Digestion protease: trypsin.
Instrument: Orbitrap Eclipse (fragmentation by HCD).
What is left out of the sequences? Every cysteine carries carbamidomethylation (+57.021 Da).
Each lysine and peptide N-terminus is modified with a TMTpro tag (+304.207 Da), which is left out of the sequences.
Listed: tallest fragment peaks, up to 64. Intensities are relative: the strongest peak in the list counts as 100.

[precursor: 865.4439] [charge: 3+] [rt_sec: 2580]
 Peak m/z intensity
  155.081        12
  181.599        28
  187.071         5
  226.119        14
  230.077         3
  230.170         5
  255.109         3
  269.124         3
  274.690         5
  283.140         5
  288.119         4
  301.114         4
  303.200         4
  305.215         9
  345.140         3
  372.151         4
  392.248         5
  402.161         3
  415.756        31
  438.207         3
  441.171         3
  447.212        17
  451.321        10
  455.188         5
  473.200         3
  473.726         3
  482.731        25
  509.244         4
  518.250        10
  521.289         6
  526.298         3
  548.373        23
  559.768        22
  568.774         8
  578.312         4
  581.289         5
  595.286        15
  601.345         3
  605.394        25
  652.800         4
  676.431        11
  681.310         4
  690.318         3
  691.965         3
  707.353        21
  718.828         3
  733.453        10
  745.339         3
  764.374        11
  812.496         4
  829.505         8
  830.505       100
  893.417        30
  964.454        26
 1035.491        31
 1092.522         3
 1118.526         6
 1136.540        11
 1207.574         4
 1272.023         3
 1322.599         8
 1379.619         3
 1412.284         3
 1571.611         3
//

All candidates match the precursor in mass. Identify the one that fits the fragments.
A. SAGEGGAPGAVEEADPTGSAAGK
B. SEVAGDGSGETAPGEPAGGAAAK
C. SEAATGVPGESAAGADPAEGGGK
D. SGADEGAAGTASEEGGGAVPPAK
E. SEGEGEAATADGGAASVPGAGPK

(E)
Series b and y, matched ions: 2 for A, 3 for B, 3 for C, 3 for D and 21 for E.

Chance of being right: 0.99
Interpreted peaks: internal-PG at 155.08, internal-EG at 187.07, internal-PGA at 226.12, internal-DGG at 230.08, y2(2+) at 274.69, internal-PGAG at 283.14, internal-TAD at 288.12, internal-ADGG at 301.11, y3(2+) at 303.20, cleaved tag at 305.22, internal-TADG at 345.14, b1 at 392.25, y6(2+) at 415.76, y1 at 451.32, b2 at 521.29, y2 at 548.37, b3 at 578.31, y3 at 605.39, y4 at 676.43, b4 at 707.35, y5 at 733.45, b5 at 764.37, y6 at 830.51, b6 at 893.42, b7 at 964.45, b8 at 1035.49, b9-H2O at 1118.53, b9 at 1136.54, b10 at 1207.57, b11 at 1322.60, b12 at 1379.62